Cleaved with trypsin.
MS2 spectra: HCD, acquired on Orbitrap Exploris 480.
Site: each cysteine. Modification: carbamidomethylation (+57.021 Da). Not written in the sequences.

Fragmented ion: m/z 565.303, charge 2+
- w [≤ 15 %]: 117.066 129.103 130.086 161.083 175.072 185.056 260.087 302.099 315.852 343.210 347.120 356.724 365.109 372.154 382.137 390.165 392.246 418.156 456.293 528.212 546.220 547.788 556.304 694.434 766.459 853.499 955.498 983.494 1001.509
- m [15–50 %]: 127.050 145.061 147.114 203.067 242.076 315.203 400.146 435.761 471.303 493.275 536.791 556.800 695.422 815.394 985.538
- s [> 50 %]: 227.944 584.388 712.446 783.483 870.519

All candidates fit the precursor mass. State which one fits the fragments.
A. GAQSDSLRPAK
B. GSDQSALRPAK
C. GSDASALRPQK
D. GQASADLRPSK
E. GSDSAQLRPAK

E. The counts of b and y ions that match are 8 for A, 14 for B, 12 for C, 3 for D and 20 for E.

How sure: 0.99
Peak annotations: a2 = 117.066 | b2-H2O = 127.050 | y1-H2O = 129.103 | y1-NH3 = 130.086 | b2 = 145.061 | y1 = 147.114 | int. SD-CO = 175.072 | int. SD-H2O = 185.056 | int. SD = 203.067 | b3-H2O = 242.076 | b3 = 260.087 | y3 = 315.203 | b4 = 347.120 | y6++ = 356.724 | a5 = 390.165 | y7++ = 392.246 | b5-H2O = 400.146 | b5 = 418.156 | y8++ = 435.761 | y4 = 471.303 | y9++ = 493.275 | b6-H2O = 528.212 | y10++ = 536.791 | b6 = 546.220 | p-H2O++ = 556.304 | y5 = 584.388 | y6-NH3 = 695.422 | y6 = 712.446 | y7-NH3 = 766.459 | y7 = 783.483 | b8 = 815.394 | y8-NH3 = 853.499 | y8 = 870.519 | a10 = 955.498 | b10 = 983.494 | y9 = 985.538